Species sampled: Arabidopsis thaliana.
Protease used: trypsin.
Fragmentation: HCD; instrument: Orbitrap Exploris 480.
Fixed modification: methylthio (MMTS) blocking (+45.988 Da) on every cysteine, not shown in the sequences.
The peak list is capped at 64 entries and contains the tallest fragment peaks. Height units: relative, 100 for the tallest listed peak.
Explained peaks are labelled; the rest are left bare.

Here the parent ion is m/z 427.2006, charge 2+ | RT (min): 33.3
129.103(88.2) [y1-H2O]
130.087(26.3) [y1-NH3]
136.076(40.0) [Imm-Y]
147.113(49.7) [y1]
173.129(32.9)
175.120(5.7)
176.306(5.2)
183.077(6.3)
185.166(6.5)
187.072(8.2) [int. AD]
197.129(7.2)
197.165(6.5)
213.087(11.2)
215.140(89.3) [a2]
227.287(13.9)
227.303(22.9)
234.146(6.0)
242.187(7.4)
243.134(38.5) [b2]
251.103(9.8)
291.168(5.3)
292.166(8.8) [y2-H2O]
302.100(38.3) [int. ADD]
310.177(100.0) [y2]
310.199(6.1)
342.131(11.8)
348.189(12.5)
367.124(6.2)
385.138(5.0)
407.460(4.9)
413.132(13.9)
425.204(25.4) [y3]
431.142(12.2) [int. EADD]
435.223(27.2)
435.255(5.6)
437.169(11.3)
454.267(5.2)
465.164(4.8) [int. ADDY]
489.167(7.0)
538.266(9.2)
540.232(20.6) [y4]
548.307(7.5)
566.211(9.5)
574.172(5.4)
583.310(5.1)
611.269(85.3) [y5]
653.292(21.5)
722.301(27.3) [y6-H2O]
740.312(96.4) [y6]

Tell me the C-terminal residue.
K = lysine.

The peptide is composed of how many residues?
A total of 7 residues.

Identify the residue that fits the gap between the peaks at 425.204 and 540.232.
gap=115.028; residue=aspartate (D); residue mass=115.027

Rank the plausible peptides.
  IEADDYK (0.99)